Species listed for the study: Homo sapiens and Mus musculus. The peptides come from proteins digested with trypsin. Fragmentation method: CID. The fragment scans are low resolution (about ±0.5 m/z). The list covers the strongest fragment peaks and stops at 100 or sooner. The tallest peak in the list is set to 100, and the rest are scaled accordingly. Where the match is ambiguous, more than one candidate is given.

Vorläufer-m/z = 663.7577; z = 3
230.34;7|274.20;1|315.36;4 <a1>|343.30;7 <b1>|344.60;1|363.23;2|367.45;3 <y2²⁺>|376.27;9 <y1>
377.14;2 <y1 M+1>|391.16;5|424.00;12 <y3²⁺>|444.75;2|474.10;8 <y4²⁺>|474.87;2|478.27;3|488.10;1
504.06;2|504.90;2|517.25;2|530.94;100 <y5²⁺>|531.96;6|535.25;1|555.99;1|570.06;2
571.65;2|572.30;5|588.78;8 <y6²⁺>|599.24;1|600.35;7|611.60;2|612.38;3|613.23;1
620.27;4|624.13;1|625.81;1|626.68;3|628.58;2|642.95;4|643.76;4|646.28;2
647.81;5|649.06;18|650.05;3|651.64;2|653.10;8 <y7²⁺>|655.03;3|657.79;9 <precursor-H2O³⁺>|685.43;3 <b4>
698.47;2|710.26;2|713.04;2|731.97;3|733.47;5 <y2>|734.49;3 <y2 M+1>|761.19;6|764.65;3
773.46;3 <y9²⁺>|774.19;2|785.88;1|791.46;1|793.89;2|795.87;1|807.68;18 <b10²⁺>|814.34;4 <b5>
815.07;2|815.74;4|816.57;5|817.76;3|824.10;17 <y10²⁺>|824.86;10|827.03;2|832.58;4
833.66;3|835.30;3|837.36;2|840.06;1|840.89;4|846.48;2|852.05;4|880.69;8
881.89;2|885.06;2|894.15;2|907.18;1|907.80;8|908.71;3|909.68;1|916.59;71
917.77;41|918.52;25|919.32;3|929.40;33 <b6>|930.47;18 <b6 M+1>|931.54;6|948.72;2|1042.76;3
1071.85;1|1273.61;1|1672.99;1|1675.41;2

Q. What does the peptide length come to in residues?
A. The peptide is 11 residues long.

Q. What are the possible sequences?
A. [TMT6plex]-ITQLEDLTLK[TMT6plex]K[TMT6plex], very high, 99%

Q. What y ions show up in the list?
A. y1, y2, y3, y4, y5, y6, y7, y9 and y10.

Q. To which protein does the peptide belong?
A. Kinesin-like protein KIF15 (Kif15, Q6P9L6, Mus musculus), residues 439 to 449.

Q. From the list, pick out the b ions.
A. b1, b4, b5, b6 and b10.